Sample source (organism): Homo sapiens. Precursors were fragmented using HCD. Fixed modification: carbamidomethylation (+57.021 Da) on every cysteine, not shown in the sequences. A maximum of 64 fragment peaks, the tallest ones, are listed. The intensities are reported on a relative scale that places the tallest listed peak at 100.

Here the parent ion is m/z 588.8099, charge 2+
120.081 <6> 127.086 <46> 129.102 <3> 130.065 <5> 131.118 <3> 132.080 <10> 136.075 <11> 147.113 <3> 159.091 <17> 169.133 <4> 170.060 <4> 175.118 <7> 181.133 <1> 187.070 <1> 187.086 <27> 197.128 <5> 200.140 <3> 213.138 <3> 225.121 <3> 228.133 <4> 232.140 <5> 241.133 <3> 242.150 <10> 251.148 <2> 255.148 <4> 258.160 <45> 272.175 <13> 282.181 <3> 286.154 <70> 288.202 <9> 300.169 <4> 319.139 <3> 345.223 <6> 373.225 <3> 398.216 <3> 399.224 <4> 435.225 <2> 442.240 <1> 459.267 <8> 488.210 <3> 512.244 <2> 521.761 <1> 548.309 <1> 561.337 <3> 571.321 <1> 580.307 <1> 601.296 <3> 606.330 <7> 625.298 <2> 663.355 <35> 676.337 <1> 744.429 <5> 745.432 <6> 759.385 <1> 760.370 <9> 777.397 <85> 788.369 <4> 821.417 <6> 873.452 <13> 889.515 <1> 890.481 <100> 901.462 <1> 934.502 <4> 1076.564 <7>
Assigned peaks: [(890.481, "y8"), (777.397, "y7"), (286.154, "b2"), (258.160, "a2"), (663.355, "y6"), (159.091, "W immonium"), (272.175, "internal-WI-28"), (873.452, "y8-17"), (760.370, "y7-17"), (459.267, "y4"), (1076.564, "y9"), (606.330, "y5"), (175.118, "y1"), (120.081, "F immonium"), (345.223, "y3"), (232.140, "y2"), (300.169, "internal-WI"), (228.133, "internal-IN"), (319.139, "internal-NGF"), (200.140, "internal-IN-28"), (442.240, "y4-17")]
Putative IDs:
* VWINGFNLGR as its M+1 isotope, 90%
Theoretical neutral mass: 1174.6247 Da
Explained intensity: 67%
Bonds covered: 9 of 9
Precursor neutral mass: 1175.605 Da (M+1 peak)
Order not shown by the fragments: none